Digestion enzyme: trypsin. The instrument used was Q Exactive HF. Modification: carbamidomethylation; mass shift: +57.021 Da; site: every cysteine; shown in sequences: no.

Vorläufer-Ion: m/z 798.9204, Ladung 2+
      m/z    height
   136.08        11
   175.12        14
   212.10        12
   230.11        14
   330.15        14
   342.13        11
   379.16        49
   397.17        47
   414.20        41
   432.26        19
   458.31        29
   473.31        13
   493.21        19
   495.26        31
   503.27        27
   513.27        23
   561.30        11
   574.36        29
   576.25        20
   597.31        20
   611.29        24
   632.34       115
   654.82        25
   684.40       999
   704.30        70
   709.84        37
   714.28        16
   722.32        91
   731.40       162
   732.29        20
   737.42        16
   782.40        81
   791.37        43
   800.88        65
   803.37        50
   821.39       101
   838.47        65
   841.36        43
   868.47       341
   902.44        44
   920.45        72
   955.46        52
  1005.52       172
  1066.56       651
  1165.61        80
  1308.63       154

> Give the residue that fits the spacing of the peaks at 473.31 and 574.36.
They sit 101.05 apart, and that matches threonine (T) (residue mass 101.05).

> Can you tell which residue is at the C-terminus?
Lysine (K).

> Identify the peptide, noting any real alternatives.
QTTTVPMTYTQVVK 99%

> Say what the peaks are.
  136.08 imm(Y)
  212.10 b2-18
  230.11 b2
  330.15 int. PMT
  414.20 b4-18
  473.31 y4
  493.21 int. PMTY
  513.27 b5-18
  574.36 y5
  722.32 int. PMTYTQ
  737.42 y6
  838.47 y7
  1066.56 y9
  1165.61 y10

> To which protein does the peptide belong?
Mitochondrial carrier protein (PPAR00522_LOCUS7748, A0A7S0UTU9, Polytomella parva), residues 316 to 329.

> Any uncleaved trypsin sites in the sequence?
There are none.

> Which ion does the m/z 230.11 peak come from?
You are looking at b2 at m/z 230.11, which corresponds to the first 2 residues (QT), charge 1+.